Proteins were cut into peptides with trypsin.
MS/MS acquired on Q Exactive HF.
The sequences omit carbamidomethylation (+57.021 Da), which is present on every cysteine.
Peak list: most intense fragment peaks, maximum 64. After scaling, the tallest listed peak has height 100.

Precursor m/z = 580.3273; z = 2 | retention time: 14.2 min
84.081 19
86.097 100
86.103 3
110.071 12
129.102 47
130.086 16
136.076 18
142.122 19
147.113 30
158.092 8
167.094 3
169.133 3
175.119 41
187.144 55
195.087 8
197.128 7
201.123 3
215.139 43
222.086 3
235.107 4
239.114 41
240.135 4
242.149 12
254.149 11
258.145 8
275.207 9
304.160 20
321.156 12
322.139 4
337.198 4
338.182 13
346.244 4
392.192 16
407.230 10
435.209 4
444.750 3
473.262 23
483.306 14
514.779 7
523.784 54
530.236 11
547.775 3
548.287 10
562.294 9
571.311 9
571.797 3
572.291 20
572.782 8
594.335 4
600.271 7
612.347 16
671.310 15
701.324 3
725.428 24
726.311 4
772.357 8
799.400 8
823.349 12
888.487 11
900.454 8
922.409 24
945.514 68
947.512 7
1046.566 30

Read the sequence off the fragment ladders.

Converting the precursor at m/z 580.3273 (2+) to neutral mass gives 1158.640 Da.

Take water plus a proton (19.018) as the start and read the y series from the C-terminus:
y1 147.113: +128.095 = K
y2 275.207: +128.094 = K
y3 346.244: +71.037 = A
y4 483.306: +137.062 = H
y5 612.347: +129.041 = E
y6 725.428: +113.081 = L/I
y7 888.487: +163.059 = Y
y8 945.514: +57.027 = G
y9 1046.566: +101.052 = T
Difference between MH+ and the last y ion: 113.08 = L/I

Peptide matched to the spectrum: ITGYIEHAKK, computed mass 1158.640 Da. The steps do not tell L from I, so the letters chosen there are not shown by the ladders.

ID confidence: 99%
Fragment matches: 147.113 [y1], 275.207 [y2], 346.244 [y3], 483.306 [y4], 612.347 [y5], 725.428 [y6], 888.487 [y7], 444.750 [y7 2+], 945.514 [y8], 473.262 [y8 2+], 1046.566 [y9], 523.784 [y9 2+], 215.139 [b2], 129.102 [y1-H2O], 130.086 [y1-NH3], 594.335 [y5-H2O], 514.779 [y9-H2O 2+], 197.128 [b2-H2O], 254.149 [b3-H2O], 187.144 [a2], 322.139 [internal-TGY], 337.198 [internal-HAK], 84.081 [immonium K-NH3], 86.097 [immonium L/I], 110.071 [immonium H], 136.076 [immonium Y]